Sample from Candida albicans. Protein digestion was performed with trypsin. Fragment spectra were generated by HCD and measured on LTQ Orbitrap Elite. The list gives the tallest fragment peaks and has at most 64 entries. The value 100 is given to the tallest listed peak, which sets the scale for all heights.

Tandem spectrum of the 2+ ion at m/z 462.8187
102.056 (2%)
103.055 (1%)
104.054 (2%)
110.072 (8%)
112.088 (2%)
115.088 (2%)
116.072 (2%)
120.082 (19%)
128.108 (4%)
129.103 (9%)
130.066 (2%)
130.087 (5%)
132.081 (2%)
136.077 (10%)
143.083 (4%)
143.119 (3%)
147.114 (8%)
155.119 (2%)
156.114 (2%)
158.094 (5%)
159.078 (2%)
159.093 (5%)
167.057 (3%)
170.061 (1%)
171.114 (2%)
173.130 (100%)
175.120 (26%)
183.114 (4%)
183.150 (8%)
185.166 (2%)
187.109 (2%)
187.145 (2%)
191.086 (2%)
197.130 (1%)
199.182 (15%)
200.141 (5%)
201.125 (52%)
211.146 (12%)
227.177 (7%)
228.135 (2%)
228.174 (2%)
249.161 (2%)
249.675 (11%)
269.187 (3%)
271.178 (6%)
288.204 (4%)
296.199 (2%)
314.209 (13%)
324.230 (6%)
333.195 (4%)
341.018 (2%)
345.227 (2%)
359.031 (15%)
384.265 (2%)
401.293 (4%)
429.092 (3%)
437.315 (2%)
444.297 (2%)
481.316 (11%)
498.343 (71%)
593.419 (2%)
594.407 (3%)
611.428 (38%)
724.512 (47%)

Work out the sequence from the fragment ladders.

A precursor at m/z 462.8187 with charge 2+ means a neutral mass of 923.623 Da.

y series (read from the C-terminus; start 19.018, water plus a proton):
y1 175.120: +156.102 = R
y2 288.204: +113.084 = L/I
y3 401.293: +113.089 = L/I
y4 498.343: +97.050 = P
y5 611.428: +113.085 = L/I
y6 724.512: +113.084 = L/I
End of the y ladder to MH+: 200.12 = a gap (could be L/I + S, or T + V, in either order)

b ions in order from the N-terminus, measured from a proton (1.007):
b2 201.125: +200.118 = a gap (could be L/I + S, or T + V, in either order)
b3 314.209: +113.084 = L/I

Partial sequence: {200.118}LLPLLR. L = Leu or Ile.

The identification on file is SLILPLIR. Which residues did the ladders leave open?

200.118 = SL (calculated 200.116)
Calculated mass 923.617 Da; observed 923.623 Da.

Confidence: confident
Fragment ions:
mz,ion
112.088,immonium R-NH3
158.094,y1-NH3
173.130,a2
175.120,y1
183.114,b2-H2O
183.150,int. LP-CO
199.182,int. LI-CO
201.125,b2
211.146,int. LP
227.177,int. LI
249.675,y4^2+
271.178,y2-NH3
288.204,y2
296.199,b3-H2O
314.209,b3
324.230,int. ILP
384.265,y3-NH3
401.293,y3
437.315,int. LILP
481.316,y4-NH3
498.343,y4
594.407,y5-NH3
611.428,y5
724.512,y6